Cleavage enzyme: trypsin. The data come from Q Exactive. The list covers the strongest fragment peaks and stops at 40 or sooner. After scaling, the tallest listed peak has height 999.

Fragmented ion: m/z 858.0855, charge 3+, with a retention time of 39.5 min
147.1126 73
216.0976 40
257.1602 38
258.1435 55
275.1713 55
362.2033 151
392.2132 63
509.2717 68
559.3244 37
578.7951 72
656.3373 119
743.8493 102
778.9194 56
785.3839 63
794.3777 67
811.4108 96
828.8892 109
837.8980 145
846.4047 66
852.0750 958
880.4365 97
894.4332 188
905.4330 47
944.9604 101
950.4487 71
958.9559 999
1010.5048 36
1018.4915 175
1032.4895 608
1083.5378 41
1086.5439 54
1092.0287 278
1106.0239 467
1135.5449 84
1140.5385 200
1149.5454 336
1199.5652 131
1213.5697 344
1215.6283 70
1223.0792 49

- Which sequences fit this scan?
  RNENIRPFESGGETSLEFFSQK
Match confidence: 0.99

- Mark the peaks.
  958.9559: b17^2
852.0750: prec-H2O^3
1032.4895: b18^2
1106.0239: b19^2
1213.5697: b21^2
1149.5454: b20^2
1140.5385: b20-H2O^2
894.4332: b16^2
362.2033: y3
837.8980: b15^2
1199.5652: y21-H2O^2
656.3373: y5
828.8892: b15-H2O^2
743.8493: b13^2
147.1126: y1
578.7951: b9^2
950.4487: b17-NH3^2
509.2717: y4
794.3777: b14^2
392.2132: b6^2
785.3839: y6
275.1713: y2
258.1435: y2-NH3
1086.5439: y9
216.0976: int(SQ)
257.1602: y2-H2O
1010.5048: b8-NH3

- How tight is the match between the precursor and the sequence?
  The mass error is -0.3 ppm, as the calculated m/z is 858.0857.

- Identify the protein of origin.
  Ribosome production factor 2 homolog (At3g23620, Q9LUG5), residues 63 to 84; it is shared, with other genes numbering 1.